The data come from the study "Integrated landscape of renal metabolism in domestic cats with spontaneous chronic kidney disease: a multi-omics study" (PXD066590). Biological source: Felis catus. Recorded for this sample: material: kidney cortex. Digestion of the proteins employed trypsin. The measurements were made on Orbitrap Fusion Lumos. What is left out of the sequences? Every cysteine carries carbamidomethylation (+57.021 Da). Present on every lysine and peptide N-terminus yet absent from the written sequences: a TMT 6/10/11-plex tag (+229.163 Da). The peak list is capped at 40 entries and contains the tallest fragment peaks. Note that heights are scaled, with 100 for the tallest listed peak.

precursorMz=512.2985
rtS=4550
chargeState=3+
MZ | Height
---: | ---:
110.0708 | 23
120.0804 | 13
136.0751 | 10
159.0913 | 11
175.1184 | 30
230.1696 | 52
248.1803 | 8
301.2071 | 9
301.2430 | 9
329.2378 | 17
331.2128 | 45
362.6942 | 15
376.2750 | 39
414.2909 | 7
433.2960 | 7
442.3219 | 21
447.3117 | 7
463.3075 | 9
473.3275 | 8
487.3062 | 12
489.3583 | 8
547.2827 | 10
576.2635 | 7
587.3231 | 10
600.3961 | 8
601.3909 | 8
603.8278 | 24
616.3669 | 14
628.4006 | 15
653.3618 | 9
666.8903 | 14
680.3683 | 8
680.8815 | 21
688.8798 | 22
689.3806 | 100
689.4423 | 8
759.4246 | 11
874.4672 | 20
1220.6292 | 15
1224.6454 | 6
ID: VLWMDKER - 99%
Mods: only the fixed ones | Error: -0.4 ppm | Intensity explained: 44% | Observed mass: 1533.874 Da | Order not fixed by the main ion series: M4-D5
Peak assignments: y1 at 175.12 | y3++ at 331.21 | y6++ at 547.28 | y7++ at 603.83 | b1 at 329.24 | b2 at 442.32 | b3 at 628.40 | b5 at 874.47 | b6++ at 616.37 | b7++ at 680.88 | y4-NH3 at 759.42 | a1 at 301.24 | imm(W) at 159.09 | tag ion at 230.17